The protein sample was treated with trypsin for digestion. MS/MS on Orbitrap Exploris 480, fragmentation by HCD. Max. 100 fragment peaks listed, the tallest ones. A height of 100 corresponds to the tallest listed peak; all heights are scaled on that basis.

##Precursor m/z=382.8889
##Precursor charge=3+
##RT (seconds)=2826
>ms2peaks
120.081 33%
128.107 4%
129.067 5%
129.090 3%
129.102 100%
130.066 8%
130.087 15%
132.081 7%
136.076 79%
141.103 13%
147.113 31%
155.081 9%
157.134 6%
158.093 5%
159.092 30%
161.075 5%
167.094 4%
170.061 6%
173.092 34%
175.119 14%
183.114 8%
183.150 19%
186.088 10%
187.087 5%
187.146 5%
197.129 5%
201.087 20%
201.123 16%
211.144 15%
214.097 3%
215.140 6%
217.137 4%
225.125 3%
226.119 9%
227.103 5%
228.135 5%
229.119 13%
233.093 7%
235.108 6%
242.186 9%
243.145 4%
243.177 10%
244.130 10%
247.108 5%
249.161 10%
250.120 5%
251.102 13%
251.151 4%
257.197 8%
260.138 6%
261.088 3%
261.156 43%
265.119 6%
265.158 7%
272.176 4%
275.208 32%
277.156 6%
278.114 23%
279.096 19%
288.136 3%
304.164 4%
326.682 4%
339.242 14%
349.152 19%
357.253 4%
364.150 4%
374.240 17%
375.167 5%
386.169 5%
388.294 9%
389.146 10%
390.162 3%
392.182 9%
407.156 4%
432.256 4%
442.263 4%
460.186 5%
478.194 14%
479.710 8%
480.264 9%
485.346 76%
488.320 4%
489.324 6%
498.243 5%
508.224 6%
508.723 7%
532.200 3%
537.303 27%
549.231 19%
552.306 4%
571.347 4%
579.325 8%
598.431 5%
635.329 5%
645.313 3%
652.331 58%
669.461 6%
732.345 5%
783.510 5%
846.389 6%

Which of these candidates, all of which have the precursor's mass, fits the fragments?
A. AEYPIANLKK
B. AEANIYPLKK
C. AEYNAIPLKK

Which one? C, AEYNAIPLKK.

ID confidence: 99%
Ions assigned:
129.102  y1-H2O
130.087  y1-NH3
136.076  imm. Y
147.113  y1
173.092  a2
201.087  b2
243.177  y4²⁺
257.197  y2-H2O
275.208  y2
339.242  int PLK
349.152  int YNA
364.150  b3
388.294  y3
389.146  int EYN-H2O
407.156  int EYN
460.186  b4-H2O
478.194  b4
485.346  y4
532.200  b5-NH3
549.231  b5
598.431  y5
669.461  y6
783.510  y7